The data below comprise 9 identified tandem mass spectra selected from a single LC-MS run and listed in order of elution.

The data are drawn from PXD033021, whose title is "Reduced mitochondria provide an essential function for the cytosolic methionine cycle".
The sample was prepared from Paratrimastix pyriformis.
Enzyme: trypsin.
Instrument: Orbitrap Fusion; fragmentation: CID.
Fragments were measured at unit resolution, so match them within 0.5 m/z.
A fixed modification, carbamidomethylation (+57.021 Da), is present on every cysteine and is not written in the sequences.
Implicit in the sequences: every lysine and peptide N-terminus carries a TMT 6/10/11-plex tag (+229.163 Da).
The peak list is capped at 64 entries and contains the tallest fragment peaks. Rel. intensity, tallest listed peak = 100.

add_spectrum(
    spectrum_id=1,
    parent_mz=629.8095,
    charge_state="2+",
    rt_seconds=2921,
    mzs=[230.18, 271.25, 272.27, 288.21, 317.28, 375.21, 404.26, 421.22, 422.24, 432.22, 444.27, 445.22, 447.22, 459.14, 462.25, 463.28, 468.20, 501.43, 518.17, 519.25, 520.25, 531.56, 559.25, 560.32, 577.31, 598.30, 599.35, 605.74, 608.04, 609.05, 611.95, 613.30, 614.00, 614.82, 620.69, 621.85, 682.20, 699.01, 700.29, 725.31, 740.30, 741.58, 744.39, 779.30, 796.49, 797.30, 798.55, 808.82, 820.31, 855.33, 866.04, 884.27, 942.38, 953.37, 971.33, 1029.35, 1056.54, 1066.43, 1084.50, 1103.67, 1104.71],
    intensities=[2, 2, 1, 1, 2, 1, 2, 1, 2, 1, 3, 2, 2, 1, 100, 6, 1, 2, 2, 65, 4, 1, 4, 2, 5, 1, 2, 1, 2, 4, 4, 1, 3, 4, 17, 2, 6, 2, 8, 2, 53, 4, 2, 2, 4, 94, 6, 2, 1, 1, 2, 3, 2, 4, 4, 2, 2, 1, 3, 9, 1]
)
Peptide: SSDYN[Deamidated]SSIR [99%]
Formula: C49[13C]4H84N13[15N]O21; Calculated mass: 1257.6040 Da
Fragment assignments: 288.21 = y2+, 375.21 = y3+, 462.25 = y4+, 577.31 = y5+, 740.30 = y6+, 942.38 = y8+, 519.25 = b3+, 682.20 = b4+, 797.30 = b5+, 884.27 = b6+, 971.33 = b7+, 1084.50 = b8+, 444.27 = y4-H2O+, 559.25 = y5-H2O+, 953.37 = b7-H2O+, 620.69 = p-H2O++, 463.28 = y4+ isotope, 520.25 = b3+ isotope

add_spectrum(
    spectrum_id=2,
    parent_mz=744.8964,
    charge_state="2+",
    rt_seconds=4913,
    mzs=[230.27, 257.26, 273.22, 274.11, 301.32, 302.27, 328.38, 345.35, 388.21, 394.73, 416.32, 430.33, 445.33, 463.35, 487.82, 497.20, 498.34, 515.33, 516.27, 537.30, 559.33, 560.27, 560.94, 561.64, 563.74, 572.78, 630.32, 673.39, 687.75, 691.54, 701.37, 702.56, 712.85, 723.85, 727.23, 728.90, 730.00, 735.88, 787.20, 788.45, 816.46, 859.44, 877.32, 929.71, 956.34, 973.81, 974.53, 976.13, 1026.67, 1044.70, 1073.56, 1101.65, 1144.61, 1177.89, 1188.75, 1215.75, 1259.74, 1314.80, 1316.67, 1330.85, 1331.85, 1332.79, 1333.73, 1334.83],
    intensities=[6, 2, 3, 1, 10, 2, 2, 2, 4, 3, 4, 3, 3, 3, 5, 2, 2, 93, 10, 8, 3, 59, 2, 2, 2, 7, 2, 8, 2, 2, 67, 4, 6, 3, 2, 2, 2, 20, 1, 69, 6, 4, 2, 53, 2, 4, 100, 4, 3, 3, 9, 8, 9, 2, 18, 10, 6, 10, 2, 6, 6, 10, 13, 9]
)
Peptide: ASGDLDADVAAVR [99%]
Formula: C59[13C]4H106N17[15N]O23; Calculated mass: 1487.7783 Da; Termini: one end was not made by the enzyme
Fragment assignments: 345.35 = y3+, 416.32 = y4+, 515.33 = y5+, 630.32 = y6+, 701.37 = y7+, 816.46 = y8+, 929.71 = y9+, 1044.70 = y10+, 1101.65 = y11+, 1188.75 = y12+, 301.32 = b1+, 388.21 = b2+, 445.33 = b3+, 560.27 = b4+, 673.39 = b5+, 788.45 = b6+, 859.44 = b7+, 974.53 = b8+, 1073.56 = b9+, 1144.61 = b10+, 1215.75 = b11+, 1314.80 = b12+, 328.38 = y3-NH3+, 498.34 = y5-NH3+, 1026.67 = y10-H2O+, 273.22 = a1+, 735.88 = p-H2O++, 516.27 = y5+ isotope, 702.56 = y7+ isotope

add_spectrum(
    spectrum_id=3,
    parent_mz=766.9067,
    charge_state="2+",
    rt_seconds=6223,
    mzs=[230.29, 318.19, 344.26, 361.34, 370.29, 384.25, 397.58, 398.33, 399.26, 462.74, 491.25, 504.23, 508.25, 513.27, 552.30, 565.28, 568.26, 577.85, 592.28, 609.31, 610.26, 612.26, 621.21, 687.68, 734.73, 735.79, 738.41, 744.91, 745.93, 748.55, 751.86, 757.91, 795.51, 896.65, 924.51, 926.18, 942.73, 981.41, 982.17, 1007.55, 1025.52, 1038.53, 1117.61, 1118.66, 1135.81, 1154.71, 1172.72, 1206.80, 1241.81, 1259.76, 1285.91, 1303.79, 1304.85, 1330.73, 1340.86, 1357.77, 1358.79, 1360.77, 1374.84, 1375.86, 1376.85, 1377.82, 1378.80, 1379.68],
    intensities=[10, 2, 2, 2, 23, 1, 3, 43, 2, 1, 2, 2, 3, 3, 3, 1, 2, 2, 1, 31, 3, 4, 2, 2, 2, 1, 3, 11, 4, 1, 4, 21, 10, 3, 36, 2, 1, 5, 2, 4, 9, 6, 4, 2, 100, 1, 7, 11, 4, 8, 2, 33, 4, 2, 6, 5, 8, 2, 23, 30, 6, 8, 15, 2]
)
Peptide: PAPGGWETFSVR [99%]
Formula: C68[13C]4H106N17[15N]O19; Calculated mass: 1531.7986 Da
Fragment assignments: 361.34 = y3+, 508.25 = y4+, 738.41 = y6+, 924.51 = y7+, 981.41 = y8+, 1038.53 = y9+, 1135.81 = y10+, 1206.80 = y11+, 398.33 = b2+, 552.30 = b4+, 795.51 = b6+, 1025.52 = b8+, 1172.72 = b9+, 1259.76 = b10+, 1358.79 = b11+, 344.26 = y3-NH3+, 1117.61 = y10-H2O+, 1007.55 = b8-H2O+, 1241.81 = b10-H2O+, 1340.86 = b11-H2O+, 370.29 = a2+, 896.65 = a7+, 609.31 = y5+ or b5+, 757.91 = p-H2O++, 399.26 = b2+ isotope

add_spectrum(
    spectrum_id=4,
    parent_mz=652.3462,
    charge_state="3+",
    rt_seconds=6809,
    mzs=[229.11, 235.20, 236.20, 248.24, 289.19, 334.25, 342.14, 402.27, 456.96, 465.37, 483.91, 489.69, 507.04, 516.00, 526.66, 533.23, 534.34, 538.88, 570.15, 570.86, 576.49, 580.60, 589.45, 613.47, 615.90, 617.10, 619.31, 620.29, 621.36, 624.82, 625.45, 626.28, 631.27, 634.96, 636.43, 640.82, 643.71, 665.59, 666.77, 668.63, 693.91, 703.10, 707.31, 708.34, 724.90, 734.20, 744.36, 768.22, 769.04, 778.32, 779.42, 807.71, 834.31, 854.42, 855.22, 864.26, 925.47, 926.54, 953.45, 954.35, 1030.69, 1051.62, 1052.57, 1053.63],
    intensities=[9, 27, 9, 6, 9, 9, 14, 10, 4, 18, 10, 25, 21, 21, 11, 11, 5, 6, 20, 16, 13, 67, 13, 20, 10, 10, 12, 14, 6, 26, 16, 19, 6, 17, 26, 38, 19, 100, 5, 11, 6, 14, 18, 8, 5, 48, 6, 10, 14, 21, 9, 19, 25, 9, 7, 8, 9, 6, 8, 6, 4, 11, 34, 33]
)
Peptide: ASVSGLNATFASSMINR [90%]
Formula: C80[13C]4H140N23[15N]O27S; Calculated mass: 1954.0145 Da; Termini: one end was not made by the enzyme
Fragment assignments: 289.19 = y2+, 402.27 = y3+, 533.23 = y4+, 620.29 = y5+, 707.31 = y6+, 778.32 = y7+, 925.47 = y8+, 631.27 = b5+, 744.36 = b6+, 465.37 = b8++, 1030.69 = b9+, 516.00 = b9++, 589.45 = b10++, 624.82 = b11++, 668.63 = b12++, 834.31 = b15++, 580.60 = b10-H2O++, 615.90 = b11-H2O++, 534.34 = y4+ isotope, 621.36 = y5+ isotope, 708.34 = y6+ isotope, 779.42 = y7+ isotope, 926.54 = y8+ isotope

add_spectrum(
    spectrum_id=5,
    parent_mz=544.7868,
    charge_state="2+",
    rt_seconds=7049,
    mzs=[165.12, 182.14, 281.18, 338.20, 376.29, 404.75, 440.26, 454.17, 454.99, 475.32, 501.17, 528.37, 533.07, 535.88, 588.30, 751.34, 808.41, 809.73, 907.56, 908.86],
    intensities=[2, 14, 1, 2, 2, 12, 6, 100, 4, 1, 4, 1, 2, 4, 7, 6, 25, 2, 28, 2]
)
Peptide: NMIYGVY [99%]
Formula: C48[13C]4H78N9[15N]O13S; Calculated mass: 1087.5575 Da; Termini: one end was not made by the enzyme
Fragment assignments: 182.14 = y1+, 281.18 = y2+, 338.20 = y3+, 501.17 = y4+, 475.32 = b2+, 588.30 = b3+, 751.34 = b4+, 808.41 = b5+, 907.56 = b6+, 165.12 = y1-NH3+, 535.88 = p-H2O++

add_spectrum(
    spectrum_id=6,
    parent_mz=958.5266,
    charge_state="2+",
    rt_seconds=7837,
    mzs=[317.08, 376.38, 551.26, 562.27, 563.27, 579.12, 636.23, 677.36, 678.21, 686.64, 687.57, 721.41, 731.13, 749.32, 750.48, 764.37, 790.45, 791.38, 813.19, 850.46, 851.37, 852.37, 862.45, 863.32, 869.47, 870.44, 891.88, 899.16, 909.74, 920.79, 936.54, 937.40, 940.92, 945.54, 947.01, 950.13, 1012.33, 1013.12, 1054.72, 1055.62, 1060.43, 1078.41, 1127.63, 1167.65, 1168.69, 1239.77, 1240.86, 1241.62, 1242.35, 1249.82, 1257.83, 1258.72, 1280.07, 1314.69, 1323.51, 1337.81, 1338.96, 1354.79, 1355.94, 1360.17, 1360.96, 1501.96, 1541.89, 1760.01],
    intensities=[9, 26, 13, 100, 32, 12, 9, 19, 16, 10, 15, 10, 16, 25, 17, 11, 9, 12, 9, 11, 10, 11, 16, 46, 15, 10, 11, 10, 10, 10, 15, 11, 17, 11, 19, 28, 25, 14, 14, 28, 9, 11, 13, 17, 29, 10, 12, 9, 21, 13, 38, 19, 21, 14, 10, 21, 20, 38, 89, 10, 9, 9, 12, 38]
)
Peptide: EGYGILTYIN[Deamidated]GEK [99%]
Formula: C82[13C]8H140N16[15N]2O27; Calculated mass: 1915.0344 Da
Fragment assignments: 376.38 = y1+, 562.27 = y3+, 677.36 = y4+, 790.45 = y5+, 1054.72 = y7+, 1167.65 = y8+, 1337.81 = y10+, 579.12 = b3+, 636.23 = b4+, 749.32 = b5+, 862.45 = b6+, 1239.77 = b9+, 1354.79 = b10+, 936.54 = y6-NH3+, 945.54 = b7-H2O+, 551.26 = a3+, 721.41 = a5+, 563.27 = y3+ isotope, 937.40 = y6-NH3+ isotope, 1338.96 = y10+ isotope

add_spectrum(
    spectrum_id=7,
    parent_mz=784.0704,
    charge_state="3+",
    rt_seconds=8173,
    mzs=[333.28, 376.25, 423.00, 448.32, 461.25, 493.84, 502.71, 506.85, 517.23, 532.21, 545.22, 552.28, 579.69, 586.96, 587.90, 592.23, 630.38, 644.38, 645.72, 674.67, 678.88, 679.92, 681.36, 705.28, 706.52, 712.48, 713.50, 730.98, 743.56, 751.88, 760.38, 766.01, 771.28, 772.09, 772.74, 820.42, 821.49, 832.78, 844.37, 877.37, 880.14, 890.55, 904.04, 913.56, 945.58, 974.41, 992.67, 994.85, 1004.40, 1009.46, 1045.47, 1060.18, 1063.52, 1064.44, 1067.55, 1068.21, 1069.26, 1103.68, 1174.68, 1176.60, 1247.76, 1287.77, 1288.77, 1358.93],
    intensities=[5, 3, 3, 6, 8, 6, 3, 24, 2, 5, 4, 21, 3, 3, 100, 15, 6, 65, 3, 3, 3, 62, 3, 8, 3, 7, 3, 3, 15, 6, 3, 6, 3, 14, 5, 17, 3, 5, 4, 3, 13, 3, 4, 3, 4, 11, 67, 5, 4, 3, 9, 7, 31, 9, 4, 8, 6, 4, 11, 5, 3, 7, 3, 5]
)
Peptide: ESALLTCVALAN[Deamidated]GDLMQTGR [98%]
Formula: C95[13C]4H169N26[15N]O34S2; Calculated mass: 2349.1871 Da
Fragment assignments: 333.28 = y3+, 461.25 = y4+, 592.23 = y5+, 705.28 = y6+, 820.42 = y7+, 877.37 = y8+, 992.67 = y9+, 1063.52 = y10+, 532.21 = y10++, 1176.60 = y11+, 1247.76 = y12+, 517.23 = b3+, 630.38 = b4+, 743.56 = b5+, 1103.68 = b8+, 552.28 = b8++, 1174.68 = b9+, 587.90 = b9++, 1287.77 = b10+, 644.38 = b10++, 679.92 = b11++, 766.01 = b13++, 880.14 = b15++, 945.58 = b16++, 1060.18 = b18++, 974.41 = y9-H2O+, 1045.47 = y10-H2O+, 821.49 = y7+ isotope, 1064.44 = y10+ isotope, 1288.77 = b10+ isotope

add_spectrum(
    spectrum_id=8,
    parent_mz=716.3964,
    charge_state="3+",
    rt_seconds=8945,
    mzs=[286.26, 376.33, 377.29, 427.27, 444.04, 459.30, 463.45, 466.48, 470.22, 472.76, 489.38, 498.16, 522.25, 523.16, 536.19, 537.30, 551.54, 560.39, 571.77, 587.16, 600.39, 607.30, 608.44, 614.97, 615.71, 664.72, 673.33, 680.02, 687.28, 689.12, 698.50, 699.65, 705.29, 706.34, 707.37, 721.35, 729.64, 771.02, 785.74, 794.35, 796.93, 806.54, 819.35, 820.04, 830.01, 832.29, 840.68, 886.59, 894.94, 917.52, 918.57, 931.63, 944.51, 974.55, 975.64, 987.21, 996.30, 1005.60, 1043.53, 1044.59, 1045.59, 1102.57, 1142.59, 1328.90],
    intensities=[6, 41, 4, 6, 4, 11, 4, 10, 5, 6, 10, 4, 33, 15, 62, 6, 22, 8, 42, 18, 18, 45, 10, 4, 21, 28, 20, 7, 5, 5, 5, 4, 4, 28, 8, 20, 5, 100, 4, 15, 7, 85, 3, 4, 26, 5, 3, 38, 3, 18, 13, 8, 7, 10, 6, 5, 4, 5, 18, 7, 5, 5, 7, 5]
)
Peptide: GTADQ[Deamidated]LAGVVGEIVACK [90%]
Formula: C87[13C]8H161N21[15N]2O30S; Calculated mass: 2146.1710 Da
Fragment assignments: 376.33 = y1+, 536.19 = y2+, 607.30 = y3+, 706.34 = y4+, 819.35 = y5+, 1005.60 = y7+, 459.30 = b3+, 944.51 = b8+, 472.76 = b8++, 1043.53 = b9+, 522.25 = b9++, 1142.59 = b10+, 571.77 = b10++, 600.39 = b11++, 664.72 = b12++, 721.35 = b13++, 771.02 = b14++, 806.54 = b15++, 886.59 = b16++, 377.29 = y1+ isotope, 537.30 = y2+ isotope, 608.44 = y3+ isotope, 707.37 = y4+ isotope, 1044.59 = b9+ isotope

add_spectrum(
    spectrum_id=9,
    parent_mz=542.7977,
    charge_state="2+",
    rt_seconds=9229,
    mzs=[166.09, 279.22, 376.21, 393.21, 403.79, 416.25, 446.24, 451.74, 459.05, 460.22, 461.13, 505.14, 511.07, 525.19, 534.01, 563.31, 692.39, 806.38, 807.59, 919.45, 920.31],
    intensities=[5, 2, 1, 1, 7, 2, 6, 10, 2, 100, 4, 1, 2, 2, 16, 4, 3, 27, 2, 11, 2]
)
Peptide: SVFENLF [99%]
Formula: C49[13C]4H78N9[15N]O14; Calculated mass: 1083.5804 Da; Termini: one end was not made by the enzyme
Fragment assignments: 166.09 = y1+, 279.22 = y2+, 393.21 = y3+, 416.25 = b2+, 563.31 = b3+, 692.39 = b4+, 806.38 = b5+, 919.45 = b6+, 376.21 = y3-NH3+, 534.01 = p-H2O++, 920.31 = b6+ isotope